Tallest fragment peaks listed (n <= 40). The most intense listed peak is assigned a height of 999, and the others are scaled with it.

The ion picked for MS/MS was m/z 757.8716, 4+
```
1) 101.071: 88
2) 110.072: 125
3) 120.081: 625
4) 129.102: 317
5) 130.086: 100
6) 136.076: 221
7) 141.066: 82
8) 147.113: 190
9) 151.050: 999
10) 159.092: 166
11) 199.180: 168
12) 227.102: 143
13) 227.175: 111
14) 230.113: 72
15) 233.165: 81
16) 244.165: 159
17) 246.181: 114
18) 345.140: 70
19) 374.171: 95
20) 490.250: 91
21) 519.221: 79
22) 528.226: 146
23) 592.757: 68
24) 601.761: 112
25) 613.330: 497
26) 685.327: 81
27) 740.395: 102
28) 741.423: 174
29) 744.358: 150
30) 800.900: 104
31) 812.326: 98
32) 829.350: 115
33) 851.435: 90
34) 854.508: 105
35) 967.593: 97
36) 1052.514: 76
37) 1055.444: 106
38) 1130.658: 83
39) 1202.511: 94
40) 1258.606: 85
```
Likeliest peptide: QLM(ox)HSESPEFIILTQDFQQHLDEVK (highly likely)
Theoretical neutral mass: 3027.4648 Da; Mass error: -2.5 ppm; Matched intensity: 56%; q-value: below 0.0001; Stretches of unproven order: Q1-S7, P8-E9, T14-Q15, D16-Q19, H20-L21, D22-E23
Interpreted peaks: 120.081 imm(F); 129.102 y1-H2O; 147.113 y1; 199.180 II-CO internal; 744.358 y12²⁺; 528.226 b9²⁺; 227.102 PE internal; 110.072 imm(H); 829.350 b7; 246.181 y2; 601.761 b10²⁺; 227.175 II internal; 1055.444 b9; 800.900 y13²⁺; 740.395 y6; 130.086 y1-NH3; 812.326 b7-NH3; 374.171 PEF internal; 1202.511 b10; 490.250 y4; 101.071 a1; 1258.606 y10; 685.327 y11-NH3²⁺; 519.221 b9-H2O²⁺; 230.113 TQ internal; 345.140 TQD internal; 592.757 b10-H2O²⁺

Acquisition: The analysed material came from Drosophila melanogaster. Proteins were cut into peptides with trypsin. MS/MS on Q Exactive, fragmentation by HCD.